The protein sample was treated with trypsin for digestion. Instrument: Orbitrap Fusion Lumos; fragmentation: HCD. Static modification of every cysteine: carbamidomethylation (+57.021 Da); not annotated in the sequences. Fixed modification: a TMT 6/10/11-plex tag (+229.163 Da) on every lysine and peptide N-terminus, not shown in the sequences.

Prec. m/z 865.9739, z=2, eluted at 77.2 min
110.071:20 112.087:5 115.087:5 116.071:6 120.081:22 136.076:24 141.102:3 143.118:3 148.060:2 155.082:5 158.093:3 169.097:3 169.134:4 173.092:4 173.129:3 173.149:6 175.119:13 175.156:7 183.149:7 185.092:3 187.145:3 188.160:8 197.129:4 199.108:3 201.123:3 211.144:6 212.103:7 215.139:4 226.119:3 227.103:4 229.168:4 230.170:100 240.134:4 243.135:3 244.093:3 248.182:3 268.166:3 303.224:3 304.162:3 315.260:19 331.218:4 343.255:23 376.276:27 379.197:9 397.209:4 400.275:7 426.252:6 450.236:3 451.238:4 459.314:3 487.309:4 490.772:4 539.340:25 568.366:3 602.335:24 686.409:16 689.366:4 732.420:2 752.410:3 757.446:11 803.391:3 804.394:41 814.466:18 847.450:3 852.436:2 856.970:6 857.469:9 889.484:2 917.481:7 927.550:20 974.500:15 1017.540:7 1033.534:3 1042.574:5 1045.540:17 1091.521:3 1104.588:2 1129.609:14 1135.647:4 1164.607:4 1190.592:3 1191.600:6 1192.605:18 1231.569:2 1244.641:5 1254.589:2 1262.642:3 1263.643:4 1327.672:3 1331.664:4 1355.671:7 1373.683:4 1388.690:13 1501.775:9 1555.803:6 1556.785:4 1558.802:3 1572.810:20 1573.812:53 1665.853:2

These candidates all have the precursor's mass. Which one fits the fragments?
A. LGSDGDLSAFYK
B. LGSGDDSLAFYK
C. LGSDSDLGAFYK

Which one? C, LGSDSDLGAFYK.

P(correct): 0.99
Marked peaks:
cleaved tag	230.170
b6	804.394
y1	376.276
y2	539.340
b4	602.335
imm Y	136.076
b1	343.255
imm F	120.081
y6	927.550
a1	315.260
y5	814.466
b10	1192.605
b9	1045.540
y3	686.409
b8	974.500
y8	1129.609
y11	1388.690
y4	757.446
prec-H2O++ 13C	857.469
b7	917.481
b2	400.275
a9	1017.540
b11	1355.671
prec-H2O++	856.970
y7	1042.574
y9	1244.641
a10	1164.607
b3	487.309
y10	1331.664
b5	689.366
a11	1327.672
a3	459.314
a7	889.484